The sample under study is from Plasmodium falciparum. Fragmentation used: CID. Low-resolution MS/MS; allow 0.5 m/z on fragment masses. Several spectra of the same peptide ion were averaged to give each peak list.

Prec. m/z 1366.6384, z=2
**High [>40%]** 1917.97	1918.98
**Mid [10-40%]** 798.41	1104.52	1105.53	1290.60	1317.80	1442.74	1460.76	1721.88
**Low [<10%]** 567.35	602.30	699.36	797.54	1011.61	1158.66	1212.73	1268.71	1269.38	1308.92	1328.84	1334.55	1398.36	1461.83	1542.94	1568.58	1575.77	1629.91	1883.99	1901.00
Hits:
1. C[+57.0215]AQELNVPVFNGISVSSDMYYPNK [90%]
Mods: carbamidomethylation on C1
Matched intensity: 76%
Protein's organism: Plasmodium falciparum
Stretches of unproven order: C1-L5, N6-V7, P8-V9, G12-I13, S14-V15, S16-K24
Annotation: [(1917.97, "y(17)"), (1918.98, "y(17) isotope"), (1104.52, "y(9)"), (1290.60, "y(11)"), (798.41, "b(7)-NH3 or y(6)-NH3"), (1721.88, "y(15)"), (1442.74, "b(13)"), (1460.76, "y(13)"), (1105.53, "y(9) isotope"), (1461.83, "y(13) isotope"), (1158.66, "b(10)"), (1011.61, "b(9)"), (699.36, "b(6)-NH3"), (602.30, "b(5)")]